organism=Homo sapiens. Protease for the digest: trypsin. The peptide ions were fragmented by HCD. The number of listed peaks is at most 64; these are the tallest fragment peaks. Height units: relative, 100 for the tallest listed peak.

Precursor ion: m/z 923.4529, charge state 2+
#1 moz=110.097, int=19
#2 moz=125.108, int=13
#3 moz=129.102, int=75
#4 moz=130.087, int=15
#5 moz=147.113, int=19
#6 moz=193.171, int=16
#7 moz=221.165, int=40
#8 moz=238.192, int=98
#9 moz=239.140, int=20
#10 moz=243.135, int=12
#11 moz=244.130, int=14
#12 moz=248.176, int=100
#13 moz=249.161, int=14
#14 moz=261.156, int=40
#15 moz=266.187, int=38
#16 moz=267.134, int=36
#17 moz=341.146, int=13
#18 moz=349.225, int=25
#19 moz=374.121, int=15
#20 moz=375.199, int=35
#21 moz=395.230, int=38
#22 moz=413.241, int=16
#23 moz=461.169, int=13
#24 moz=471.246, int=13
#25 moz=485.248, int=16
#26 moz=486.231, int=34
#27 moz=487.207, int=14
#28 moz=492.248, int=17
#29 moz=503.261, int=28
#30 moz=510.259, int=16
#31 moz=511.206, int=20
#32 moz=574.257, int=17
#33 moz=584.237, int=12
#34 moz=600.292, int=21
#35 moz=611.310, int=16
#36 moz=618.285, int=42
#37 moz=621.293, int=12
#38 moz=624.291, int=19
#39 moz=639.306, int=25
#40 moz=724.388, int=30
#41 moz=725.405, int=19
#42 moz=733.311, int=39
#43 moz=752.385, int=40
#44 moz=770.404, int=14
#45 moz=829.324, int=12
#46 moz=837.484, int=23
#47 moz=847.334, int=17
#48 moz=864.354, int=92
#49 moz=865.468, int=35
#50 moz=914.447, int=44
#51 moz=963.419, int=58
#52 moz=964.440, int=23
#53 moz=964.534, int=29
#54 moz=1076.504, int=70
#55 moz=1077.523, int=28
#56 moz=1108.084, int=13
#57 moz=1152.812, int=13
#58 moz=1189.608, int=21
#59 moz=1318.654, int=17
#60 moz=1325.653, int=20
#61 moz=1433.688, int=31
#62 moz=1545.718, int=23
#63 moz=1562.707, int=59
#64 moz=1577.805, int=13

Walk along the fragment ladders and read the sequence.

The precursor at m/z 923.4529 with charge 2+ has a neutral mass of 1844.891 Da.

In the y series, reading runs from the C-terminus and begins at water plus a proton (19.018):
y1 147.113: +128.095 = K
y2 261.156: +114.043 = N
y3 375.199: +114.043 = N
y4 503.261: +128.062 = Q
y5 618.285: +115.024 = D
y6 733.311: +115.026 = D
y7 864.354: +131.043 = M
y8 963.419: +99.065 = V
y9 1076.504: +113.085 = L/I
y(n) 1562.707: +486.203 = an unresolved gap
From the last y ion up to MH+: 283.19 = an unresolved gap

b series read N-terminus first; origin at a proton (1.007):
b(n) 413.241: +412.234 = an unresolved gap
b(n) 770.404: +357.163 = an unresolved gap

The complement of y 1562.707 lies 129.04 from b 413.241: E

Result: [283.19 Da]E[357.163 Da]LVMDDQNNK, incomplete where a mass is shown. Each L may be isoleucine.

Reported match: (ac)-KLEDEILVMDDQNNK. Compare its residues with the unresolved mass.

283.19 = (ac)-KL (calculated 283.190)
357.163 = DEI (calculated 357.154)
Whole peptide: calculated 1844.883 Da, measured 1844.891.

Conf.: 0.99
Fragment annotation:
147.113,y1
261.156,y2
375.199,y3
503.261,y4
618.285,y5
733.311,y6
864.354,y7
963.419,y8
1076.504,y9
1189.608,y10
1318.654,y11
1562.707,y13
413.241,b3
770.404,b6
129.102,y1-H2O
130.087,y1-NH3
244.130,y2-NH3
485.248,y4-H2O
486.231,y4-NH3
847.334,y7-NH3
266.187,b2-H2O
395.230,b3-H2O
510.259,b4-H2O
639.306,b5-H2O
752.385,b6-H2O
865.468,b7-H2O
964.534,b8-H2O
1325.653,b11-H2O
914.447,prec-H2O++
243.135,internal-LE
374.121,internal-EDE
461.169,internal-VMDD
471.246,internal-DEIL
487.207,internal-LEDE